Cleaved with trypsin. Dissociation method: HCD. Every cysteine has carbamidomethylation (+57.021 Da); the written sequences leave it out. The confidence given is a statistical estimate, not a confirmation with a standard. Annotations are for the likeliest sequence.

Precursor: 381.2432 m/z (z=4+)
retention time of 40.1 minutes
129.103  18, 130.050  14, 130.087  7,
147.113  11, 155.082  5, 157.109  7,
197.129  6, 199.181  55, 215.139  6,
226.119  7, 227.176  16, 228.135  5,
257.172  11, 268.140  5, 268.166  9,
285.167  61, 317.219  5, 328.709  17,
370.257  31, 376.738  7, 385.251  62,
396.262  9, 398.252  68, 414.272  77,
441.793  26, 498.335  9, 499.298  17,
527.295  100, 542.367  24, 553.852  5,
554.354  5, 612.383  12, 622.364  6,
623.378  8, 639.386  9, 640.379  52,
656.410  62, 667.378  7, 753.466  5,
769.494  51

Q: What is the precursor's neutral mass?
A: It comes to 1520.944 Da, via (m/z − 1.00728) × 4.

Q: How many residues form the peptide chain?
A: Its length is 13 residues.

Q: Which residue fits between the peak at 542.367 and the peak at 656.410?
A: A difference of 114.043 is observed; it matches asparagine (N), residue mass 114.043.

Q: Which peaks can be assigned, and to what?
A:
147.113: y1 +K
317.219: y3 +GL
414.272: y4 +P
542.367: y5 +K
656.410: y6 +N
328.709: y6++
769.494: y7 +L
385.251: y7++
257.172: y7+++
441.793: y8++ +I
498.335: y9++ +L
285.167: b2 +RQ
398.252: b3 +L
527.295: b4 +E
640.379: b5 +L
753.466: b6 +I
129.103: y1-H2O
130.087: y1-NH3
396.262: y4-H2O
639.386: y6-NH3
553.852: y10-H2O++
268.140: b2-NH3
622.364: b5-H2O
370.257: a3
499.298: a4
612.383: a5
376.738: p-H2O++++
155.082: int PG
199.181: int LI-CO
227.176: int LI
228.135: int LN
268.166: int PGL
554.354: y10-H2O++ isotope

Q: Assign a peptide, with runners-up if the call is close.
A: RQLELILNKPGLK
Conf.: secure, 99%

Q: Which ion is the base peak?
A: The peak at m/z 527.295 is assigned to b4, which represents the first 4 residues (RQLE), charge 1+.

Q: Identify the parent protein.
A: Aldo-keto reductase family 1 member D1 (AKR1D1, P51857), residues 174 to 186.

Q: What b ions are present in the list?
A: b2, b3, b4, b5 and b6.

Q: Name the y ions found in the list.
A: y1, y3, y4, y5, y6, y7, y8 and y9.